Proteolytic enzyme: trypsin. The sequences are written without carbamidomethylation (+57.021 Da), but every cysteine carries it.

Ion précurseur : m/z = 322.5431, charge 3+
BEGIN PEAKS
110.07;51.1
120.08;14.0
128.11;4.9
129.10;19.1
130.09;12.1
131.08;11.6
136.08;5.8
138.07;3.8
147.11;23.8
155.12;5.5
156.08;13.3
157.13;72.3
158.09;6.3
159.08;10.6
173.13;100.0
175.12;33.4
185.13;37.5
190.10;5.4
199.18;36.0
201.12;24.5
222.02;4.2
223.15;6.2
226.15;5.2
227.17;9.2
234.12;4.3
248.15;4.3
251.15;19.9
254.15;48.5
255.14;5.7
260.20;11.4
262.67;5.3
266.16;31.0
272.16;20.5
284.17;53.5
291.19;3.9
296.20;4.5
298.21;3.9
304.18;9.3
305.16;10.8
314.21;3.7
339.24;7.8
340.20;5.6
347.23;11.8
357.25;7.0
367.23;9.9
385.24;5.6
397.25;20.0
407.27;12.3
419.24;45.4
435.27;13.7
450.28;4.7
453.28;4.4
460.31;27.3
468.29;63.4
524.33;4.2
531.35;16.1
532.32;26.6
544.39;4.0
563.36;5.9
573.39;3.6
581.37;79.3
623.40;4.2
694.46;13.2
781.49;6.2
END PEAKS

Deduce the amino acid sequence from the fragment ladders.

Precursor m/z 322.5431 at 3+ works out to 964.607 Da neutral mass.

The y series goes from the C-terminus, and its starting value is water plus a proton (19.018):
y1 147.11: +128.09 = K
y2 284.17: +137.06 = H
y3 397.25: +113.08 = L/I
y4 468.29: +71.04 = A
y5 581.37: +113.08 = L/I
y6 694.46: +113.09 = L/I
y7 781.49: +87.03 = S
MH+ exceeds the last y ion by 184.12, corresponding to a gap, perhaps A + L/I

The b series is read from the N-terminus and starts from a proton (1.007):
b2 185.13: +184.12 = a gap, perhaps A + L/I
b3 272.16: +87.03 = S
b4 385.24: +113.08 = L/I

The steps fix <gap 184.12>SLLALHK, where a mass stands for residues that they leave open. Leu and Ile weigh the same, so both are written L.

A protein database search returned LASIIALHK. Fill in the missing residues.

LA accounts for the 184.12 gap (calc. 184.121).
Calculated mass 964.607 Da; observed 964.607 Da.

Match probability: 99%
Fragment assignments:
- H immonium, 110.07
- y1-H2O, 129.10
- y1-NH3, 130.09
- int(AS-CO), 131.08
- y1, 147.11
- a2, 157.13
- int(AS), 159.08
- int(SI-CO), 173.13
- b2, 185.13
- int(II-CO), 199.18
- int(SI), 201.12
- int(LH-CO), 223.15
- int(II), 227.17
- int(LH), 251.15
- b3-H2O, 254.15
- y2-H2O, 266.16
- b3, 272.16
- y2, 284.17
- y5^2, 291.19
- int(SII-H2O), 296.20
- int(IIA), 298.21
- int(SII), 314.21
- a4, 357.25
- b4-H2O, 367.23
- b4, 385.24
- y3, 397.25
- int(IALH), 435.27
- y4-H2O, 450.28
- y4, 468.29
- y5, 581.37
- y6, 694.46
- y7, 781.49